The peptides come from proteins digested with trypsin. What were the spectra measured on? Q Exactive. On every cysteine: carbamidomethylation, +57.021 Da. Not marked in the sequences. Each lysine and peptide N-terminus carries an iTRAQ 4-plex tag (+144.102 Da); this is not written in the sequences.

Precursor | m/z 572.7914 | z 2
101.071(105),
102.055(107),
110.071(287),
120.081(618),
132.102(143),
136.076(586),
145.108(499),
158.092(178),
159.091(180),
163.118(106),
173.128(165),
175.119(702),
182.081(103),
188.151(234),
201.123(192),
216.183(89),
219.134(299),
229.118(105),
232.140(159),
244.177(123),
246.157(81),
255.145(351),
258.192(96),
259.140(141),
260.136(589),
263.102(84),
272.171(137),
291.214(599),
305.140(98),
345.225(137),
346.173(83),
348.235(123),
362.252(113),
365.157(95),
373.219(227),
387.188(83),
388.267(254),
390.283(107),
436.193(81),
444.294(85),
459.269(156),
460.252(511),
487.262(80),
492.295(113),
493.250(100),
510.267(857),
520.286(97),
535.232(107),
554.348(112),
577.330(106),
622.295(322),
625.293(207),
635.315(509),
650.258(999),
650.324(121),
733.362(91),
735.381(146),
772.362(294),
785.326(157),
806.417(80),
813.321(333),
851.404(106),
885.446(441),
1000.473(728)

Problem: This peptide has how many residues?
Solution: A total of 8 residues.

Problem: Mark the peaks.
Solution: 120.081 [imm(F)]; 145.108 [intact tag]; 158.092 [y1-17]; 175.119 [y1]; 232.140 [a1]; 259.140 [y2-17]; 260.136 [b1]; 345.225 [a2]; 346.173 [y3-17]; 373.219 [b2]; 492.295 [a3]; 510.267 [y4]; 520.286 [b3]; 625.293 [y5]; 635.315 [b4]; 772.362 [y6]; 851.404 [b6-18]; 885.446 [y7]

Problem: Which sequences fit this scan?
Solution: DLFDFSTR (0.99)